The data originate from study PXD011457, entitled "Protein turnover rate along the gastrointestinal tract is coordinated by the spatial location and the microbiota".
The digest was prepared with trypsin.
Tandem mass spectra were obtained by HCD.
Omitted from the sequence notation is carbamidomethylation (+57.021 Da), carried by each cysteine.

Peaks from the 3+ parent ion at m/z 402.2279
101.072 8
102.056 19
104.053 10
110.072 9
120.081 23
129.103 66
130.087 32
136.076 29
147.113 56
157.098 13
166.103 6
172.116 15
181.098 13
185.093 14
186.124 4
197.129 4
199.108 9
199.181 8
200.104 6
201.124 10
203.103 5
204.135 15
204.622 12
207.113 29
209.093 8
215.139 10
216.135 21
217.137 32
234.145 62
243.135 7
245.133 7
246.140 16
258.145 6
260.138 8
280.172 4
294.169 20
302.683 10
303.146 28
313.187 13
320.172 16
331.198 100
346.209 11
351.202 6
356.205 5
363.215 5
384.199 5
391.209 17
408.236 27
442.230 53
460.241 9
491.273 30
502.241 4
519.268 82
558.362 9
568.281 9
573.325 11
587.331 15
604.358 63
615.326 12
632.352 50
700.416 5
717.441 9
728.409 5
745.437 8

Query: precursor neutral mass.
First m/z − 1.00728, then × 3: 1203.662 Da.

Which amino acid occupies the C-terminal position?
Lysine, symbol K.

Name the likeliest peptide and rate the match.
YRAQLLEPSK
Assignment confidence: 99%

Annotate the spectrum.
101.072 = imm. Q | 102.056 = imm. E | 129.103 = y1-H2O | 130.087 = y1-NH3 | 136.076 = imm. Y | 147.113 = y1 | 157.098 = y3-H2O++ | 166.103 = y3++ | 185.093 = internal PS | 200.104 = internal AQ | 215.139 = internal LE-CO | 216.135 = y2-H2O | 234.145 = y2 | 243.135 = internal LE | 260.138 = b4++ | 303.146 = b2-NH3 | 313.187 = y3-H2O | 320.172 = b2 | 331.198 = y3 | 356.205 = internal RAQ | 363.215 = a3 | 391.209 = b3 | 442.230 = y4-H2O | 460.241 = y4 | 491.273 = a4 | 502.241 = b4-NH3 | 519.268 = b4 | 573.325 = y5 | 604.358 = a5 | 615.326 = b5-NH3 | 632.352 = b5 | 717.441 = a6 | 728.409 = b6-NH3 | 745.437 = b6

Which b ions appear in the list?
b2, b3, b4, b5 and b6.

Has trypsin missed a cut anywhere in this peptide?
1 missed, following R2.